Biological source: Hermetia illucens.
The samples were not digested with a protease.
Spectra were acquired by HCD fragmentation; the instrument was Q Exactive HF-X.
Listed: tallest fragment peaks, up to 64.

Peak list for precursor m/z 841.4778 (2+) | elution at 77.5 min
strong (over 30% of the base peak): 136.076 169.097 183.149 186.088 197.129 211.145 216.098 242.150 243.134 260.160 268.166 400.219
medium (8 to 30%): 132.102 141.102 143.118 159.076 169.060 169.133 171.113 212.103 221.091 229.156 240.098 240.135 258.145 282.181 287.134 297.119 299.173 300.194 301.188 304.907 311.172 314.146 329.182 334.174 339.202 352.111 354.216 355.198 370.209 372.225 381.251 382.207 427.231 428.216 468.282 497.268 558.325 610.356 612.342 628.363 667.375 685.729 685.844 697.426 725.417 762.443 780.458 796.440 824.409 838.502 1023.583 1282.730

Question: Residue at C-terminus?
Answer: Leucine or isoleucine (L/I).

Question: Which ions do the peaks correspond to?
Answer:
y1: 132.102
b2: 159.076
b3: 216.098
int GLS-18: 240.135
y2-18: 242.150
y2-17: 243.134
int GLS: 258.145
y2: 260.160
int PIG: 268.166
int LAP: 282.181
int LGQ: 299.173
a4: 301.188
b4-18: 311.172
int GQQ: 314.146
b4: 329.182
int GLAP: 339.202
y3-18: 370.209
a5: 372.225
int PIGL: 381.251
b5-18: 382.207
b5: 400.219
y4-18: 427.231
y4-17: 428.216
int PIGLS: 468.282
b6: 497.268
y5: 558.325
b7: 610.356
b8: 667.375
b9-18: 762.443
b9: 780.458
y13: 1282.730

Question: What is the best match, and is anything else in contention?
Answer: SAGLAPIGLSSGLLGQQI
Match confidence: 99%

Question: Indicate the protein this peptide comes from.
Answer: Uncharacterized protein (HERILL_LOCUS4005, A0A7R8UHS3), residues 70 to 87.

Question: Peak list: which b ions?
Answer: b2, b3, b4, b5, b6, b7, b8 and b9.

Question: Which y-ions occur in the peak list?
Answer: y1, y2, y5 and y13.

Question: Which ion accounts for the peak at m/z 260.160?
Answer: m/z 260.160 is assigned as y2, that is, the last 2 residues (QI), charge 1+.